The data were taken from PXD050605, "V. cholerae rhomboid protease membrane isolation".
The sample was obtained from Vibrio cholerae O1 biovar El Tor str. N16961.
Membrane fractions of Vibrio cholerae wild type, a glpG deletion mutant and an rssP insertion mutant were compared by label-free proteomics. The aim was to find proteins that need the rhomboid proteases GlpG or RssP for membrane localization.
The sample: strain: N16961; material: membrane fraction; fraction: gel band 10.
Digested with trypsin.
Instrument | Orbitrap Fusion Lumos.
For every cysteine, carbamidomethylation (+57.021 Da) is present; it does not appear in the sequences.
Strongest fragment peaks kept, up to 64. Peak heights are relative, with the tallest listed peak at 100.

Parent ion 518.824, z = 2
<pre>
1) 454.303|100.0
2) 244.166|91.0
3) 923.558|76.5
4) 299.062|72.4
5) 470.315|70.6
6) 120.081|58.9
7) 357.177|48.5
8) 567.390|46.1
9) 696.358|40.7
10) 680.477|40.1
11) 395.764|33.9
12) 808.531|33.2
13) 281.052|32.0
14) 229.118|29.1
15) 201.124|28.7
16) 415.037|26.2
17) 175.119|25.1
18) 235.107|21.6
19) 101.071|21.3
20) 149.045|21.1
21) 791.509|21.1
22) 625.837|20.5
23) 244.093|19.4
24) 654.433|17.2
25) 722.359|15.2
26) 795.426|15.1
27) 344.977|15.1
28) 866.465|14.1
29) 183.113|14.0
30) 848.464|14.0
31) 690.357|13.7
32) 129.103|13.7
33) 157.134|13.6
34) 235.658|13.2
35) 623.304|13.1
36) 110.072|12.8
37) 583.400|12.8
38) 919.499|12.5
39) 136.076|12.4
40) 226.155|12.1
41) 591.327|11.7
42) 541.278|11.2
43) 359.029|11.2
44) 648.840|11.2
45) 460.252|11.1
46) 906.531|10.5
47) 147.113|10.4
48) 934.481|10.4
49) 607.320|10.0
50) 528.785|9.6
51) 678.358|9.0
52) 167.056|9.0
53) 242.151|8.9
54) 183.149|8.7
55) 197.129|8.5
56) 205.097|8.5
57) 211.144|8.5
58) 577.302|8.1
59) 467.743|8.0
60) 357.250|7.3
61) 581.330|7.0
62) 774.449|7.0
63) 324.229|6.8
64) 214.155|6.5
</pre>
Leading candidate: IDQLLPLPK, 0.99
Modifications: none
Formula: C49H85N11O13
Explained intensity: 42%
Species: Vibrio cholerae
Residues the ladder does not order: none
Explained peaks:
101.071,Imm-Q
129.103,y1-H2O+
147.113,y1+
201.124,a2+
226.155,y2-H2O+
229.118,b2+
244.166,y2+
324.229,int(LLP)
357.177,b3+
357.250,y3+
454.303,y4+
567.390,y5+
680.477,y6+
791.509,y7-NH3+
808.531,y7+
906.531,y8-NH3+
923.558,y8+